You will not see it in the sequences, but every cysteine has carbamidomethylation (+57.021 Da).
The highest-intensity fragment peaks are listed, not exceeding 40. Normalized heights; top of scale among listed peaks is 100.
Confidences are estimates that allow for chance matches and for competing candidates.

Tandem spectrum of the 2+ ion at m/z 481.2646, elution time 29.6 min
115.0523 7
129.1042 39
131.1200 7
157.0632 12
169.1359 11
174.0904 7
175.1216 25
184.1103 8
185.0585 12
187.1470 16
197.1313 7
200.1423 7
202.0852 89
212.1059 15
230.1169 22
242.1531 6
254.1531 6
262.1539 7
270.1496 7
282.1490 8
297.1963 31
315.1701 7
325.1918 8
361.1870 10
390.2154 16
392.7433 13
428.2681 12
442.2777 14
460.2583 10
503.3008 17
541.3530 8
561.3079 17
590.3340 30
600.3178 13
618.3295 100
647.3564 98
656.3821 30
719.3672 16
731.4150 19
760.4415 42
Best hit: SNLGSIQSR (0.99)
Mods: none; Mass error: +16.4 ppm; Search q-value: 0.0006; Protein match: Adhesin domain-containing protein (CKN69_00425, A0A7Z8G5Q1); Observed mass: 960.515 Da; Stretches of unproven order: S1-N2
Labelled peaks: y6 647.3564 | b2 202.0852 | y7 760.4415 | y5 590.3340 | y1 175.1216 | y4 503.3008 | y3 390.2154 | b2-17 185.0585 | a2 174.0904 | y2 262.1539 | b3 315.1701 | internal IQ 242.1531

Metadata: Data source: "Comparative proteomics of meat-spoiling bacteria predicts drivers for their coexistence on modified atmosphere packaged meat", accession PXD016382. Protease for the digest: trypsin. Setup: Q Exactive HF-X, HCD.